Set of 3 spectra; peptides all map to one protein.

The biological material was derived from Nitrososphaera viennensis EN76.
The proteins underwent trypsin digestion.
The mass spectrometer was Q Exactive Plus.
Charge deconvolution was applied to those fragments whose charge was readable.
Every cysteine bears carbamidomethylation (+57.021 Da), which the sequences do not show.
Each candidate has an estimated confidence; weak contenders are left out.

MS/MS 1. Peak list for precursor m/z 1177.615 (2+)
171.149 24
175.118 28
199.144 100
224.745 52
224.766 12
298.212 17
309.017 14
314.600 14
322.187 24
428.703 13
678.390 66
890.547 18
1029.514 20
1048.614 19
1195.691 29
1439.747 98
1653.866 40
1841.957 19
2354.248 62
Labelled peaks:
171.15,a2
175.12,y1
199.14,b2
298.21,b3
322.19,y2
678.39,y5
890.55,y7
1048.61,y9
1195.69,y10
1439.75,y12
1653.87,y14
1841.96,y16
Leading candidate: VVVTNSTDVDEFSALVKEVFR (firm, 99%)

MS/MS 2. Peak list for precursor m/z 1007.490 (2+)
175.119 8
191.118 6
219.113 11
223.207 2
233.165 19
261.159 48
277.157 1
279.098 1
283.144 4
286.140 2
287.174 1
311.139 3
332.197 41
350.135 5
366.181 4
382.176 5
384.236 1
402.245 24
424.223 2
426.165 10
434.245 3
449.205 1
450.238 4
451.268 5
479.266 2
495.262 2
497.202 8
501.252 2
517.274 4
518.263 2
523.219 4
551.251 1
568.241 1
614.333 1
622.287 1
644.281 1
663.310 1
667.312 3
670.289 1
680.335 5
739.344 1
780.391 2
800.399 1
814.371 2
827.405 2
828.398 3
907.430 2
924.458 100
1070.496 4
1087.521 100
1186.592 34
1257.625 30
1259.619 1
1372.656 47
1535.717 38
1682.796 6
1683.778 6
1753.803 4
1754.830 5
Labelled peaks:
175.12,y1
191.12,internal-FA-CO
219.11,internal-FA
233.17,a2
261.16,b2
279.10,internal-YD
283.14,internal-FY-CO
286.14,internal-DAV
311.14,internal-FY
332.20,b3
350.14,internal-YDA
366.18,internal-FAF
382.18,internal-AFY
384.24,y3-H2O
402.25,y3
426.17,internal-FYD
449.21,internal-YDAV
451.27,a4
479.27,b4
497.20,internal-AFYD
517.27,y4
523.22,internal-PFYD
663.31,y5-NH3
680.34,y5
739.34,b6-H2O
800.40,a7
827.41,y6
828.40,b7
907.43,y7-NH3
924.46,y7
1070.50,y8-NH3
1087.52,y8
1186.59,y9
1257.63,y10
1372.66,y11
1535.72,y12
1682.80,y13
Leading candidate: LFAFYDAVYPFYDQVR (firm, 99%)

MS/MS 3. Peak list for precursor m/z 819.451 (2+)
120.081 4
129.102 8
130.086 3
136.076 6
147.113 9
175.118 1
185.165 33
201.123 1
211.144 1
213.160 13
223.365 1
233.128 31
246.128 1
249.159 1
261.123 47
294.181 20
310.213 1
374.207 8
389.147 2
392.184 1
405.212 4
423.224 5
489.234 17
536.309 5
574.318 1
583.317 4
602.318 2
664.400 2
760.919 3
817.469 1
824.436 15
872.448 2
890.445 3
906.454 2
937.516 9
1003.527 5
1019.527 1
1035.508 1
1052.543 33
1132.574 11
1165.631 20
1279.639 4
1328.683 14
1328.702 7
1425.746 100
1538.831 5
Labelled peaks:
120.08,F immonium
129.10,y1-H2O
130.09,y1-NH3
136.08,Y immonium
147.11,y1
185.17,a2
211.14,internal-LP
213.16,b2
233.13,internal-PY-CO
261.12,internal-PY
294.18,y2
310.21,b3
374.21,internal-LPY
389.15,internal-DIC
392.18,internal-YID
405.21,y3-H2O
423.22,y3
489.23,internal-PYID
536.31,y4
574.32,y9-H2O²⁺
583.32,y9²⁺
602.32,internal-PYIDI
664.40,y5
760.92,y12-H2O²⁺
824.44,y6
937.52,y7
1035.51,y8-NH3
1052.54,y8
1165.63,y9
1328.68,y10
1425.75,y11
1538.83,y12
Leading candidate: VLPYIDICKIEFK (firm, 99%)

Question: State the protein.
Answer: 7-carboxy-7-deazaguanine synthase (queE, A0A060HQZ9).

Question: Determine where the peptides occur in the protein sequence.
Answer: VLPYIDICKIEFK (127-139), VVVTNSTDVDEFSALVKEVFR (177-197), LFAFYDAVYPFYDQVR (223-238).

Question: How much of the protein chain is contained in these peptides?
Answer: Sequence coverage: 50/250 residues, 20%.